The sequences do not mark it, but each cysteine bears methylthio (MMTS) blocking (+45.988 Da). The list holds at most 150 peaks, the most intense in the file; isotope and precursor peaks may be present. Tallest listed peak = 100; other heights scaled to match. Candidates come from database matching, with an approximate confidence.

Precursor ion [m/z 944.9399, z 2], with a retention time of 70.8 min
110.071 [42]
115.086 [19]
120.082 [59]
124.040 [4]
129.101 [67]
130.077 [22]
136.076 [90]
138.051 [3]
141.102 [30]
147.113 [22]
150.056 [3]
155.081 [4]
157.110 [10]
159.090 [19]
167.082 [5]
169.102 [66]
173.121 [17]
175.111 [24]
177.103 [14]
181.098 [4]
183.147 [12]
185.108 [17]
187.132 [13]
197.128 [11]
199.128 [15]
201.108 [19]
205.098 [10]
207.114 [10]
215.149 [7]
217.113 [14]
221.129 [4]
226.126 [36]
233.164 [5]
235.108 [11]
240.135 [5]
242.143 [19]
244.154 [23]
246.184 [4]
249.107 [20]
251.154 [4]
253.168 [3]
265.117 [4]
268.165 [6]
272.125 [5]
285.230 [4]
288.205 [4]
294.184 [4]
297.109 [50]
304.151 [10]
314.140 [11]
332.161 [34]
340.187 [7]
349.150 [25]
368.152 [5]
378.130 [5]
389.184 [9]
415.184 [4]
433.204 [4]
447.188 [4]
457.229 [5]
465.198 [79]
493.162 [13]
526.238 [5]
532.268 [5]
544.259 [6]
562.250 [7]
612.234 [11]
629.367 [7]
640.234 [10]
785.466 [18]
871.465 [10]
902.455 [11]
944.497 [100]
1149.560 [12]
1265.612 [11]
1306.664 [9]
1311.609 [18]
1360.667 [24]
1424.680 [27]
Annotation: 297.109 = y2 | 368.152 = y3 | 465.198 = y4 | 378.130 = b3 | 493.162 = b4 | 640.234 = b5 | 1311.609 = b11 | 1424.680 = b12 | 447.188 = y4-H2O | 612.234 = a5 | 268.165 = int GLP | 332.161 = int PAY | 340.187 = int PEL | 120.082 = Imm-F | 136.076 = Imm-Y
Ranked matches:
  TM(ox)EDFKPELFGLPAYD, fairly confident
PTMs: oxidation on M2
Theoretical neutral mass: 1887.8601 Da
Precursor mass error: +2.7 ppm
Bond coverage: 7 of 15
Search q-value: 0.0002
Precursor neutral mass: 1887.865 Da

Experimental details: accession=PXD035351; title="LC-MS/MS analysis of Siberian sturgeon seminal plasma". Organism: Acipenser baerii. Proteomic characterisation of seminal plasma from mature male Siberian sturgeon after hormone-induced spermiation, combining gel-free LC-MS/MS with 2DE and blue native/SDS-PAGE. There are no experimental groups; six males were sampled and each sample was acquired over several MS1 scan ranges. Sample details: material: seminal plasma; treatment: LH-RH injection. Proteolysis was carried out with trypsin. Which instrument? Orbitrap Exploris 480.